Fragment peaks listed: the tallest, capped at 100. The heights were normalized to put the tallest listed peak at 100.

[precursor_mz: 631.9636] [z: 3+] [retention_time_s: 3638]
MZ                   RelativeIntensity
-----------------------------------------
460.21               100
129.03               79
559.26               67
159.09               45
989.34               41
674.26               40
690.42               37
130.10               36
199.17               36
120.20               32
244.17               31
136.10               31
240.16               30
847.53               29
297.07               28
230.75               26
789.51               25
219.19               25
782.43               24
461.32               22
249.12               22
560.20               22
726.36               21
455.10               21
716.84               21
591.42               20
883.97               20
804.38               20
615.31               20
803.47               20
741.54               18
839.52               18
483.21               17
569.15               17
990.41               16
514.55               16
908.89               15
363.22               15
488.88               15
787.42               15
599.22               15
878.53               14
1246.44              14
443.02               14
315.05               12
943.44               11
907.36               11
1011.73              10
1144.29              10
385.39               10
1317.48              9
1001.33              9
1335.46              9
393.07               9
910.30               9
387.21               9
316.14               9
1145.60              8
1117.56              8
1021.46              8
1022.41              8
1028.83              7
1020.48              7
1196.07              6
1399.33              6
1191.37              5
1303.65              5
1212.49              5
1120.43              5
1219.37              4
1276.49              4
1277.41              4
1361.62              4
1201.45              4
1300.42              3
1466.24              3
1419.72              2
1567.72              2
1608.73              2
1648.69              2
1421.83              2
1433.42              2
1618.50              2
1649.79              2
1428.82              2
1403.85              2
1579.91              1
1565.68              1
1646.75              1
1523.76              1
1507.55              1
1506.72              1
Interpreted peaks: 363.22 [y(3)] | 460.21 [y(4)] | 230.75 [y(4)++] | 559.26 [y(5)] | 674.26 [y(6)] | 803.47 [y(7)] | 989.34 [y(8)] | 1117.56 [y(9)] | 1246.44 [y(10)] | 315.05 [b(3)] | 1335.46 [b(10)] | 244.17 [y(2)-H2O] | 297.07 [b(3)-H2O] | 483.21 [b(4)-H2O] | 1317.48 [b(10)-H2O] | 120.20 [imm F] | 159.09 [imm W] | 461.32 [y(4) isotope] | 560.20 [y(5) isotope] | 990.41 [y(8) isotope]
Interpretation: EGQWFEKWEDVPTSR [near certain, 99%]
Chemical formula: C86H120N22O27 | Theoretical neutral mass: 1892.8693 Da | Share of listed intensity explained: 39% | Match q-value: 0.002 | Observed mass: 1892.869 Da | Order not fixed by the main ion series: E1-Q3, W4-F5, T13-R15

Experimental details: organism=Xenopus laevis. The sample: material: egg extract; extract: biotinylated H3.3 N-terminal tail peptide pull-down, streptavidin beads. The digestion used trypsin. Mass spectrometer Orbitrap Fusion, fragmentation HCD. Expect fragment mass errors of up to 0.5 m/z.